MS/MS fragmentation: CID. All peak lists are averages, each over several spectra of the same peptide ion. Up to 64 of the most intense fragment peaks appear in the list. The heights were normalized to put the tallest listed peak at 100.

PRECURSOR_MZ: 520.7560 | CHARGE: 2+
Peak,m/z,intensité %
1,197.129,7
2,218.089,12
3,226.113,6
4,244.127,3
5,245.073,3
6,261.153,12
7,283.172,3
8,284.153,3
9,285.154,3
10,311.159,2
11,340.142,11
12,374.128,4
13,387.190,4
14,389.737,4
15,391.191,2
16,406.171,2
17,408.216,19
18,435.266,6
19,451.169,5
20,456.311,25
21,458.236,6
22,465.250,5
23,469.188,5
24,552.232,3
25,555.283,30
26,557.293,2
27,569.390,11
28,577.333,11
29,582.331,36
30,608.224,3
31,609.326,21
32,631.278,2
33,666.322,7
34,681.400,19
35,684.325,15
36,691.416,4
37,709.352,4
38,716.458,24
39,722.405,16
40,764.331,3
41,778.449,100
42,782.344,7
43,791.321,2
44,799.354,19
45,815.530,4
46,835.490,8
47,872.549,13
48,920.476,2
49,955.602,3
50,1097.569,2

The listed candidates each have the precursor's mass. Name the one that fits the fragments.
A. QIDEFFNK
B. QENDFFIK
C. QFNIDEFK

A

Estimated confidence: near certain
Peak labels:
  261.153 y2 +NK
  408.216 y3 +F
  555.283 y4 +F
  684.325 y5 +E
  799.354 y6 +D
  244.127 y2-NH3
  391.191 y3-NH3
  666.322 y5-H2O
  340.142 b3-NH3
  469.188 b4-NH3